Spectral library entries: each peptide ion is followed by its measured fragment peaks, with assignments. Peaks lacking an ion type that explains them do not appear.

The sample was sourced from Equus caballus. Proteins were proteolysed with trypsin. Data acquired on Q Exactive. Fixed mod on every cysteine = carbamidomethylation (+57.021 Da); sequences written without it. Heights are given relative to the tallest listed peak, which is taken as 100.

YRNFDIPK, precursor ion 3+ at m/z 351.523
112.087; 6 "imm R-NH3"
120.081; 100 "imm F"
129.103; 39 "y1-H2O"
130.087; 19 "y1-NH3"
136.076; 85 "imm Y"
147.113; 30 "y1"
226.155; 10 "y2-H2O"
244.166; 55 "y2"
303.146; 21 "b2-NH3"
320.173; 11 "b2"
357.250; 4 "y3"
406.220; 6 "a3"
434.216; 18 "b3"
472.281; 5 "y4"
533.247; 6 "int. RNFD"
679.285; 5 "b5-NH3"
696.312; 13 "b5"
Match confidence: very strong, 99%

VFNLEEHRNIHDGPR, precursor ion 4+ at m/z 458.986
102.056; 7 "imm E"
110.072; 41 "imm H"
120.081; 100 "imm F"
158.092; 3 "y1-NH3"
175.119; 10 "y1"
200.140; 25 "int. NL-CO"
215.140; 7 "int. LE-CO"
219.150; 16 "a2"
228.135; 5 "int. NL"
243.134; 5 "int. LE"
247.144; 3 "b2"
255.146; 7 "y2-NH3"
262.119; 10 "int. FN"
291.143; 3 "y5 2+"
312.167; 3 "y3-NH3"
329.194; 46 "y3"
444.220; 7 "y4"
529.600; 3 "y13 3+"
551.289; 11 "y9 2+"
581.278; 5 "y5"
606.804; 2 "y10-H2O 2+"
615.809; 8 "y10 2+"
671.324; 3 "y11-H2O 2+"
671.824; 4 "y11-H2O 2+ iso1"
680.330; 12 "y11 2+"
736.873; 5 "y12 2+"
737.374; 9 "y12 2+ iso1"
793.894; 4 "y13 2+"
794.390; 4 "y13 2+ iso1"
808.408; 4 "y7"
Match confidence: very strong, 99%